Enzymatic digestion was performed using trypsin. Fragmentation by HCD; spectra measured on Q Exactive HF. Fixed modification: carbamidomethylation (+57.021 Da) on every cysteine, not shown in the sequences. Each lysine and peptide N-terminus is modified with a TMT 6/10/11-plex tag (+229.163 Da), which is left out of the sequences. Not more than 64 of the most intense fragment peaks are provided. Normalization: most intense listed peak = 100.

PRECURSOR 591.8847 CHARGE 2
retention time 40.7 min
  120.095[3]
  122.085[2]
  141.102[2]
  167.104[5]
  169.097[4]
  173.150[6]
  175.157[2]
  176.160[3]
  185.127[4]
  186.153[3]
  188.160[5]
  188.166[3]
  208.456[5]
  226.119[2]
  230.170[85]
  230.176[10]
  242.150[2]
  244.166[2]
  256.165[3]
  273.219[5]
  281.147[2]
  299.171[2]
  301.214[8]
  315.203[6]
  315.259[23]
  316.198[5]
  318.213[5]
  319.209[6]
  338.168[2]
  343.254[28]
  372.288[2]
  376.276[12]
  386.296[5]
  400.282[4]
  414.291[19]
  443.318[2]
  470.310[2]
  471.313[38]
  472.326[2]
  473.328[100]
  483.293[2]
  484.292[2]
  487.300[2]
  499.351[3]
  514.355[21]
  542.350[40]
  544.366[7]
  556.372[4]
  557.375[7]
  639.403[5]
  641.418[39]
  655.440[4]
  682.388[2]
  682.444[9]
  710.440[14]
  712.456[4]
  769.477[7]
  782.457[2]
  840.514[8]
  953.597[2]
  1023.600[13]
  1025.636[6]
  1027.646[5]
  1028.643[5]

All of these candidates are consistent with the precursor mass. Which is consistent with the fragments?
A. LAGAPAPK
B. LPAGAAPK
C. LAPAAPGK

A, which is LAGAPAPK. Matching b and y ions: 13 for A, 7 for B and 5 for C.

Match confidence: very strong
Ion assignments: 141.10 -> int AP-CO, 169.10 -> int AP, 226.12 -> int GAP, 230.17 -> whole tag, 315.26 -> a1, 343.25 -> b1, 376.28 -> y1, 386.30 -> a2, 414.29 -> b2, 443.32 -> a3, 471.31 -> b3, 473.33 -> y2, 514.36 -> a4, 542.35 -> b4, 544.37 -> y3, 639.40 -> b5, 641.42 -> y4, 682.44 -> a6, 710.44 -> b6, 712.46 -> y5, 769.48 -> y6, 840.51 -> y7